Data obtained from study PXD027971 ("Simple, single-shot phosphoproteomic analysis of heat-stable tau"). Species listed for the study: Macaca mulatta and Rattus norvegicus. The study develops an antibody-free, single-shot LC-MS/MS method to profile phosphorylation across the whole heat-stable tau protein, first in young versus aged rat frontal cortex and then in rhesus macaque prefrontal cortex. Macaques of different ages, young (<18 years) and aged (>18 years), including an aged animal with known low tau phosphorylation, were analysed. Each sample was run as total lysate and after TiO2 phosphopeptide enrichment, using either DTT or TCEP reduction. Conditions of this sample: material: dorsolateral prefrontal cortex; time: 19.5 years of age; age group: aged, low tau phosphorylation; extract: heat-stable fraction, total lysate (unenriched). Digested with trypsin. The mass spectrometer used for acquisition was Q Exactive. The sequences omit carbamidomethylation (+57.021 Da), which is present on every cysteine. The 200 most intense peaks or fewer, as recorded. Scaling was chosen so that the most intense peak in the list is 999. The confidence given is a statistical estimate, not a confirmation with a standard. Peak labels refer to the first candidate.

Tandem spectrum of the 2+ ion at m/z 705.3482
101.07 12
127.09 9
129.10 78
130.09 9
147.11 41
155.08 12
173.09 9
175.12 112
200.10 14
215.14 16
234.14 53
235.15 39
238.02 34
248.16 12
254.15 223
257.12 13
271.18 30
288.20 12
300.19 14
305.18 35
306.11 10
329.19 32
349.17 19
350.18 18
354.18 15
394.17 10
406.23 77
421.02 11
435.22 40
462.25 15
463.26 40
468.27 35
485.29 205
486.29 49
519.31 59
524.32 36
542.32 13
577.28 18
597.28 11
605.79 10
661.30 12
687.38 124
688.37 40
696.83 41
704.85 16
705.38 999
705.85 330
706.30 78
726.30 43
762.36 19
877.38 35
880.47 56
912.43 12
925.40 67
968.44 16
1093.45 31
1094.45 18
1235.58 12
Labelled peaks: 101.07 immonium Q | 175.12 y1+ | 200.10 b2+ | 257.12 b3+ | 354.18 b4+ | 468.27 y4-NH3+ | 485.29 y4+ | 486.29 y4+ iso1 | 577.28 y11++ | 597.28 y12-NH3++ | 605.79 y12++ | 661.30 y13-NH3++ | 696.83 prec-NH3++ | 925.40 b10+ | 968.44 y9-NH3+ | 1235.58 b13+
Candidate peptides:
  AQGPAGQEADGPRR, 90%
Chemical formula: C56H92N22O21; Calculated mass: 1408.6807 Da; Precursor mass error: +0.8 ppm; Matched intensity: 19%; Cleavages seen: 5 of 13; Taxon: Macaca mulatta; Precursor neutral mass: 1408.682 Da; Stretches of unproven order: A1-Q2, A5-D10, G11-R13